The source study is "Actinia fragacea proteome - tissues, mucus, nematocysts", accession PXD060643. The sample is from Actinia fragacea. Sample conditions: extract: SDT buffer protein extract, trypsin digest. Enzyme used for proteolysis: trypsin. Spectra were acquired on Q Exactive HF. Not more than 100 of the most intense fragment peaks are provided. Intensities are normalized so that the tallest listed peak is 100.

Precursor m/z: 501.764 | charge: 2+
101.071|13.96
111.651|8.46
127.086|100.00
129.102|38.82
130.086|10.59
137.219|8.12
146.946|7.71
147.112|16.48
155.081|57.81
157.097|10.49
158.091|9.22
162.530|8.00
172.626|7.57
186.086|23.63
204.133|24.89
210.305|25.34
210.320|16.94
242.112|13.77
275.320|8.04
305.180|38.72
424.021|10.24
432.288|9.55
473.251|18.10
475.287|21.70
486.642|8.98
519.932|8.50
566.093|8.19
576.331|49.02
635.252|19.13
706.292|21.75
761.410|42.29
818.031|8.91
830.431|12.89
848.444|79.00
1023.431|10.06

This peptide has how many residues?
Residues: 11.

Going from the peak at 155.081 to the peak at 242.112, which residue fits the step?
Taking the difference yields 87.031, in agreement with serine (S), residue mass 87.032.

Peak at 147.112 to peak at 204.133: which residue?
Subtraction gives 57.021, which matches the residue mass of glycine (G) (57.021).

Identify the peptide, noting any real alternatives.
GPSGQTGLTGK
Posterior probability: 99%

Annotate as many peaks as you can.
  127.09 a2+
  848.44 y9+
  155.08 b2+
  576.33 y6+
  761.41 y8+
  129.10 y1-H2O+
  305.18 y3+
  204.13 y2+
  186.09 GQ internal
  475.29 y5+
  473.25 y10++
  147.11 y1+
  101.07 Imm-Q
  242.11 b3+
  830.43 y9-H2O+
  130.09 y1-NH3+
  158.09 GQ-CO internal

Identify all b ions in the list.
b2 and b3.